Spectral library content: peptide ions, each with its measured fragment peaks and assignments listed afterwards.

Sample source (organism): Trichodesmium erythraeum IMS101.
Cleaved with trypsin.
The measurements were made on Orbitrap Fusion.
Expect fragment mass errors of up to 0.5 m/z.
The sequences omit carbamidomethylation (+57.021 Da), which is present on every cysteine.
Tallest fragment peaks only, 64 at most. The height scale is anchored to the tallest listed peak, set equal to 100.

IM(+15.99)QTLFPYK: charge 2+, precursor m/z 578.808
128.99 25 y1-H2O
130.13 26
136.10 28 imm. Y
146.98 25 y1
159.12 26
171.07 29
175.12 39
180.00 65
181.04 17
183.09 18
185.08 51
199.06 42
200.09 33
201.09 50
213.05 86
214.09 22
226.06 27
229.07 23
233.18 23 a2
261.01 34 b2
276.05 23
310.07 22 y2
314.13 32
349.16 23
355.07 21
407.13 100 y3
408.18 50
418.19 29
423.05 35
426.10 20
435.15 61
436.15 23
454.09 23
472.15 26 b4-H2O
481.15 19
490.14 19 b4
491.11 22
494.13 20
534.16 28
536.20 24
544.18 34
554.19 31 y4
555.17 31
570.24 22
573.22 24
600.20 21
601.74 33
602.19 24
602.72 20
617.23 52
618.19 18
648.26 19
658.31 31
667.22 21 y5
680.37 19
683.10 19
686.25 19
732.24 64 b6-H2O
733.29 36 b6-H2O isotope
846.41 23
880.34 30
942.37 18
959.33 50
960.43 47
Certainty: 0.99